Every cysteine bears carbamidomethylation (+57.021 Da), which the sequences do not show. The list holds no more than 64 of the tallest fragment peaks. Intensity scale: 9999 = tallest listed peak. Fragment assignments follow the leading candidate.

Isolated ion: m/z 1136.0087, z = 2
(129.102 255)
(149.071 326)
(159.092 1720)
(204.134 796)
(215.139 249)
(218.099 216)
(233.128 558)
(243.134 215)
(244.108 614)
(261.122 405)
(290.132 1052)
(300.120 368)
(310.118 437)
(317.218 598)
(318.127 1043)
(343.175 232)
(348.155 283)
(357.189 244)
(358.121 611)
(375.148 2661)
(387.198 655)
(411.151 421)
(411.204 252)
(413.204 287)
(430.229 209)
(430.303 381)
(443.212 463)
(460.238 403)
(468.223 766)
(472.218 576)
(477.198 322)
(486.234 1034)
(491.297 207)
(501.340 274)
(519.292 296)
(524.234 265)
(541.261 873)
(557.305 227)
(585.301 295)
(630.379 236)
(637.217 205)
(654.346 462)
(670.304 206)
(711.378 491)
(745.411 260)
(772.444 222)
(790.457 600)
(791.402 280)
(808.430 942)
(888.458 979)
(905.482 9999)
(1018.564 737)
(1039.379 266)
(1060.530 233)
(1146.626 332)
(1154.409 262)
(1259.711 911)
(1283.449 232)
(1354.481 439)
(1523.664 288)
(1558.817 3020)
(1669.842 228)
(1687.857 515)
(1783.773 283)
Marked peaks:
- y1-H2O, 129.102
- imm. W, 159.092
- y2, 204.134
- a2, 290.132
- b2-H2O, 300.120
- y3, 317.218
- b2, 318.127
- int PYS, 348.155
- b3, 375.148
- y4, 430.303
- int PYSE, 477.198
- y5, 501.340
- y6, 630.379
- y7, 745.411
- y9, 1060.530
- y13, 1523.664
- y15, 1783.773
Suggested sequence: WMGLPYSECSWEDEALIGK, very high, 99%
Modifications: only the fixed ones
Molecular formula: C102H147N23O32S2
Theoretical neutral mass: 2270.0024 Da
Mass error: +0.2 ppm
Explained intensity: 25%
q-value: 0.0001
Order taken from the database: W1-M2, P5-Y6, S7-S10, W11-E12, G18-K19

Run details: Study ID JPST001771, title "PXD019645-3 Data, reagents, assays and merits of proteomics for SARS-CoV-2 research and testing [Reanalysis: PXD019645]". The sample: material: cells. Digestion protease: trypsin. The instrument used was Orbitrap Fusion Lumos.